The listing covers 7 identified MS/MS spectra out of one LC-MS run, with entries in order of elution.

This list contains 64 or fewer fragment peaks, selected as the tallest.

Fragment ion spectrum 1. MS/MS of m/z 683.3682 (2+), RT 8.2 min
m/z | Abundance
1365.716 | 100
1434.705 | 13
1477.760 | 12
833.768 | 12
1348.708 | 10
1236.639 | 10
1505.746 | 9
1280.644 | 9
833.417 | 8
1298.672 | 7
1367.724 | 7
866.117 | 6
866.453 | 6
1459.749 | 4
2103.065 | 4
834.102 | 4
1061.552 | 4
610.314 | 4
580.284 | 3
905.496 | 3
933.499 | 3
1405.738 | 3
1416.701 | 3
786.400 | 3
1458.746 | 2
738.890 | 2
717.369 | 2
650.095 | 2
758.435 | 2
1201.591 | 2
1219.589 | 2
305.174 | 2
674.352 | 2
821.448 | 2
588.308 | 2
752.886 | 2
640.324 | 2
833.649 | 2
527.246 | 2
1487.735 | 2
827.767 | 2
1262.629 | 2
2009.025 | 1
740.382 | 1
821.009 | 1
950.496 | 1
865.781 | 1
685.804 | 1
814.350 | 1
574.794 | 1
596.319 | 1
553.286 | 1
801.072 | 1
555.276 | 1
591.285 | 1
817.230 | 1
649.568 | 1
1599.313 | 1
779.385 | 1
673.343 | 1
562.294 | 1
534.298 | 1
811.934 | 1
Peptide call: EMRKAGIFQSAK
P(correct): 0.90
Formula: C59H100N18O17S
From protein: Cytochrome c oxidase subunit 6C (Cox6c, Q9CPQ1)
Residues: 65-76
Interpreted peaks: y5-H2O (562.29); b10^2 (574.79); b11^2 (610.31); b6 (673.34); y8 (821.45); a8 (905.50); b8 (933.50); b9 (1061.55)

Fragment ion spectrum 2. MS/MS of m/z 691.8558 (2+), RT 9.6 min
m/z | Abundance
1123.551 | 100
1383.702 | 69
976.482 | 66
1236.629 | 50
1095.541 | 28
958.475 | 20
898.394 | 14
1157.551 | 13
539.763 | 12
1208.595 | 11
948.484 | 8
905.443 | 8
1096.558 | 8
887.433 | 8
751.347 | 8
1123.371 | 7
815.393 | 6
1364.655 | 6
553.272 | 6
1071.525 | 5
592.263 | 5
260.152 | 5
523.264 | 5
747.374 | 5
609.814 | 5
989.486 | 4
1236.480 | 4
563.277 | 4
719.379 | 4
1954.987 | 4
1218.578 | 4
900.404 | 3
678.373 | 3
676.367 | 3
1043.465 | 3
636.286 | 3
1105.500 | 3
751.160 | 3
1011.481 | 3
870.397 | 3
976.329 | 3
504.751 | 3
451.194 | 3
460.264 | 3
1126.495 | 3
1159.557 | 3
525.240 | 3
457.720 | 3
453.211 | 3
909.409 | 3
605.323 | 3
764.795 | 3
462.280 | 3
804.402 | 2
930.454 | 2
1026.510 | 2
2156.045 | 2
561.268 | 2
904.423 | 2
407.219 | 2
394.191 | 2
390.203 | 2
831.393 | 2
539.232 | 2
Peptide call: PKPHSEAGTAFIQ
P(correct): 0.99
Formula: C62H95N17O19
From protein: Pyruvate kinase PKM (Pkm, P52480)
Residues: 2-14
Interpreted peaks: y3-NH3 (390.20); b8-NH3^2 (394.19); internal PHSE (451.19); b4 (460.26); b11-H2O^2 (553.27); b12-H2O^2 (609.81); a7 (719.38); b7 (747.37); b8 (804.40); b9-H2O (887.43); b9 (905.44); a10 (948.48); b10-H2O (958.48); b10 (976.48); y10-NH3 (1043.47); b11 (1123.55); y11 (1157.55); b12 (1236.63)

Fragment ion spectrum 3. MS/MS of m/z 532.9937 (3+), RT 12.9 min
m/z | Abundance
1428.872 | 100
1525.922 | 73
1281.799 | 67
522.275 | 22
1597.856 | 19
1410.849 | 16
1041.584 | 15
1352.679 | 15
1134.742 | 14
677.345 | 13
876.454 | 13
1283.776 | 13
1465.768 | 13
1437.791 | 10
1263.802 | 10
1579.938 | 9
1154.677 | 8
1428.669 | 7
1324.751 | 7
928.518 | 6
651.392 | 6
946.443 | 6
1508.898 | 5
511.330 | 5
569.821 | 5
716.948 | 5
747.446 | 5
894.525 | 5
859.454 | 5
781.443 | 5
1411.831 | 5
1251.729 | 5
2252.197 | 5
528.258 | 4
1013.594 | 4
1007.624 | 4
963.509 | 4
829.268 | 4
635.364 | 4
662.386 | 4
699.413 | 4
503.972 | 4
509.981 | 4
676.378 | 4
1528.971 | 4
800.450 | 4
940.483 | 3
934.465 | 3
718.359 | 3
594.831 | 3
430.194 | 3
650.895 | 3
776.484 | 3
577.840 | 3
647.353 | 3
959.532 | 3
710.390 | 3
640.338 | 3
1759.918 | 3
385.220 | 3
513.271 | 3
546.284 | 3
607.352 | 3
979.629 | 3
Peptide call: APFFIVRHQLLKK
P(correct): 0.90
Formula: C78H125N21O15
From protein: Cytochrome c oxidase subunit 7C, mitochondrial (Cox7c, P17665)
Residues: 51-63
Interpreted peaks: y8^2 (511.33); y9 (1134.74); y10 (1281.80); y11-NH3 (1411.83); y11 (1428.87); y12-NH3 (1508.90); y12 (1525.92)
Probable second peptide in the scan: DRLHISPDRVYIN, 3+, precursor 533.28. Ions: b4 (522.28); y7 (876.45); b8 (934.47); b12 (1465.77)

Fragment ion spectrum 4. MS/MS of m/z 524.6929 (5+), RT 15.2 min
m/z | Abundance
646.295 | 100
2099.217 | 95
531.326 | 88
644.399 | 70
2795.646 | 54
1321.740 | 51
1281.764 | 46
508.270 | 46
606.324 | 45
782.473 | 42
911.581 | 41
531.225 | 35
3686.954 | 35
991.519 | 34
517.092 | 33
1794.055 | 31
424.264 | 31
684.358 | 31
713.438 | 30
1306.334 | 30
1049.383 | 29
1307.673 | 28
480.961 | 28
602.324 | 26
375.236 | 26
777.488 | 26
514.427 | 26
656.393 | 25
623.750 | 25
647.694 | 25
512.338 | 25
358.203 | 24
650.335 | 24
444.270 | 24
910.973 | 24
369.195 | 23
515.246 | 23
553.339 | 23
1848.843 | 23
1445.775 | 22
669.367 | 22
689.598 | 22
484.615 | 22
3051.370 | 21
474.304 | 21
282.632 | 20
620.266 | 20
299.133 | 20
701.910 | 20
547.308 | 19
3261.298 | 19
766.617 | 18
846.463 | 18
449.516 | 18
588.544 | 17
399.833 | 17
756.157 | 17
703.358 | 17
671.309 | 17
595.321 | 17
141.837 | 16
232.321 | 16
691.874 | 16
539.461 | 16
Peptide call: MTRQEYQEKGVRVLEKLGVTVR
P(correct): 0.90
Formula: C113H195N35O34S
From protein: Actin-related protein 2 (Actr2, P61161)
Residues: 373-394
Interpreted peaks: y3-NH3 (358.20); y3 (375.24); y4 (474.30); y5 (531.33); y6 (644.40); b5 (646.30); y13^2 (713.44); y14^2 (777.49); y16-NH3 (1794.06)

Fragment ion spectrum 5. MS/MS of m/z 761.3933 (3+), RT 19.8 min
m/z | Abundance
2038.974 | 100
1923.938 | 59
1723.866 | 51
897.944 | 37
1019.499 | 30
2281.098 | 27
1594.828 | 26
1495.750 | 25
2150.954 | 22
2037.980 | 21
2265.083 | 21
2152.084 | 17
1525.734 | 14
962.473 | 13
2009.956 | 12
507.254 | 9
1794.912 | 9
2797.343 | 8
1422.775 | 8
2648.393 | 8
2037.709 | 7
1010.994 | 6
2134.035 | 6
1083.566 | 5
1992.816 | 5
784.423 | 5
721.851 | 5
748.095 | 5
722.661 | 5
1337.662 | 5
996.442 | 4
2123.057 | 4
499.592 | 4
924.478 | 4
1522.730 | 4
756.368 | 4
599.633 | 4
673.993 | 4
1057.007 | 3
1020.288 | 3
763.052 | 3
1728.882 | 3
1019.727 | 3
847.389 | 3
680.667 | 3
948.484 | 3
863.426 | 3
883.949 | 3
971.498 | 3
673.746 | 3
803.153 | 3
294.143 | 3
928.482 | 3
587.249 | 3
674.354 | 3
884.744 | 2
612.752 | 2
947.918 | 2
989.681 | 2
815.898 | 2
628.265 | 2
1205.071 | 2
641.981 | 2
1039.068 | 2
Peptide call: (ac)-TSRRWFHPNITGVEAENLL
P(correct): 0.99
Formula: C102H156N30O30
From protein: Tyrosine-protein phosphatase non-receptor type 11 (Ptpn11, P35235)
Residues: 2-20
Interpreted peaks: b7^2 (507.25); b15^2 (897.94); y16^2 (948.48); b16^2 (962.47); b17-NH3^2 (1010.99); b17^2 (1019.50); b10 (1337.66); b12 (1495.75); b13 (1594.83); b14 (1723.87); b15 (1794.91); b16 (1923.94); b17 (2037.98); b18-NH3 (2134.04)

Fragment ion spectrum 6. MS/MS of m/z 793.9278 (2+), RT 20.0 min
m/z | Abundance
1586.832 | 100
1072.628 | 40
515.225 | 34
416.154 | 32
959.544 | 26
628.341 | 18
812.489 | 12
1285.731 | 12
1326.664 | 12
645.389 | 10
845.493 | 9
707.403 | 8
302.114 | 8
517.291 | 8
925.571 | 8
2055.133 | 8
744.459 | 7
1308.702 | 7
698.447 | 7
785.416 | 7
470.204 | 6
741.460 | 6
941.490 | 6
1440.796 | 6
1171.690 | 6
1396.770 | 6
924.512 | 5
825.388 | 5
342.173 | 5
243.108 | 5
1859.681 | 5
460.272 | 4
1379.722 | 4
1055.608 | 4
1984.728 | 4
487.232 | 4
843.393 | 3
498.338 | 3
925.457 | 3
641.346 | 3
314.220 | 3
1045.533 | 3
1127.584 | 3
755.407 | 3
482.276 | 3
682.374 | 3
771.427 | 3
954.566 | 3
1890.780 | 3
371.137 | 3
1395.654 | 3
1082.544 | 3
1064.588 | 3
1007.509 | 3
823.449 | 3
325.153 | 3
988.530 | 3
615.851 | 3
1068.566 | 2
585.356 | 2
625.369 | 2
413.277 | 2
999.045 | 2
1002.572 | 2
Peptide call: (ac)-MQNVINTVKGKALE
P(correct): 0.99
Formula: C68H119N19O22S
From protein: Ubiquitin-like-conjugating enzyme ATG3 (Atg3, Q9CPX6)
Residues: 1-14
Interpreted peaks: internal QN (243.11); b2 (302.11); internal QNV (342.17); b3 (416.15); y4 (460.27); a4 (487.23); b4 (515.23); y5 (517.29); b11^2 (628.34); y6 (645.39); y13^2 (707.40); y7 (744.46); precursor-NH3^2 (785.42); b7-H2O (825.39); b7 (843.39); y8 (845.49); y9 (959.54); y10-NH3 (1055.61); y10 (1072.63); b10 (1127.58); y11 (1171.69); y12 (1285.73); b12-H2O (1308.70); y13-NH3 (1396.77)

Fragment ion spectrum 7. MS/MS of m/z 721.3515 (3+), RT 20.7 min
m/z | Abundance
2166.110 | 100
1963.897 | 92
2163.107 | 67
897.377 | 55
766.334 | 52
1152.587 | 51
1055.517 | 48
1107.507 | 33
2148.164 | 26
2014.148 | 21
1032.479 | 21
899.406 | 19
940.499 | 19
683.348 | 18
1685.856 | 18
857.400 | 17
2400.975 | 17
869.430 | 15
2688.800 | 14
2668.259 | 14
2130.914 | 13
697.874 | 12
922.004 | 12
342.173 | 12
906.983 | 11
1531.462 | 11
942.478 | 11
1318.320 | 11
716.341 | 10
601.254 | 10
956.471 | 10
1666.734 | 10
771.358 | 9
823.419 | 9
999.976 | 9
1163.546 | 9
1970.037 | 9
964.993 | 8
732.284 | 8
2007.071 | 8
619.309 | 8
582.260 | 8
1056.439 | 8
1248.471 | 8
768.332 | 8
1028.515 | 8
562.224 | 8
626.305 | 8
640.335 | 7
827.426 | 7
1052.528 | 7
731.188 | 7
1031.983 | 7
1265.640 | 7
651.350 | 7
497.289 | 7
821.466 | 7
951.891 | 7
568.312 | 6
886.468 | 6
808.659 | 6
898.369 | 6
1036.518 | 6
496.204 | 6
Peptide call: VVGQLKADEDPIMGFHQMF
P(correct): 0.90
Formula: C97H148N24O28S2
Interpreted peaks: y6 (766.33); b16^2 (869.43); y7 (897.38); b9 (940.50); y18^2 (1031.98); b10 (1055.52); y9 (1107.51); b11 (1152.59); y17 (1963.90)

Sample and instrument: Source organism: Mus musculus. Neuropeptides in the extracellular space of mouse primary somatosensory cortex were sampled in vivo with a membrane-free silicon nanodialysis probe and analysed by LC-MS (DDA-PASEF discovery, PRM-PASEF targeted). Somatosensory cortex tissue extracts were analysed by DDA to build a spectral library and to compare peptides with local mRNA expression. Proteolytic digestion was not part of the sample preparation. For these measurements the instrument was timsTOF Pro.